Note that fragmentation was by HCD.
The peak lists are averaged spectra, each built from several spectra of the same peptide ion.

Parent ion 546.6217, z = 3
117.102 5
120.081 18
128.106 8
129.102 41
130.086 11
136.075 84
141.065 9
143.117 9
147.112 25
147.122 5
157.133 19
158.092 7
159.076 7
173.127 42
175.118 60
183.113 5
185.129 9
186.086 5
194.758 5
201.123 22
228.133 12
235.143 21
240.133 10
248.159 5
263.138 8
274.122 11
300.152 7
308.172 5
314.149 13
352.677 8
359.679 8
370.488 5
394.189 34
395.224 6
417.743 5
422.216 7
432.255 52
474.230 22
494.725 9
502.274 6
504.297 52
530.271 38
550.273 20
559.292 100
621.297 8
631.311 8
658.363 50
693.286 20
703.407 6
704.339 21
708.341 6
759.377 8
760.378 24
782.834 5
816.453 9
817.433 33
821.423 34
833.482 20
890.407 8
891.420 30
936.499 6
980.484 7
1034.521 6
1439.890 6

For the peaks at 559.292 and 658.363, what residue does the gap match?
The residue mass of valine (V) is 99.068, which matches the gap of 99.071.

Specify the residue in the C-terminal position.
It is arginine (R).

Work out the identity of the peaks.
- y1 +R, 175.118
- y4 +QQA, 502.274
- y5 +G, 559.292
- y6 +V, 658.363
- y7 +Y, 821.423
- b3 +AVH, 308.172
- b4 +N, 422.216
- b5 +Q, 550.273
- b7 +PG, 704.339
- b7++, 352.677
- b8 +L, 817.433
- b9 +Y, 980.484
- y1-NH3, 158.092
- a2, 143.117
- GQQ internal, 314.149
- Imm-Y, 136.075

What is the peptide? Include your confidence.
AVHNQPGLYVGQQAR (confident)

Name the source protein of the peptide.
Outer membrane protein Slp (slp, P37194), residues 40 to 54.

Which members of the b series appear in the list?
b3, b4, b5, b7, b8 and b9.

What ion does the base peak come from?
The identity of the m/z 559.292 peak is y5: the last 5 residues (GQQAR), charge 1+.

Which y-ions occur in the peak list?
y1, y4, y5, y6 and y7.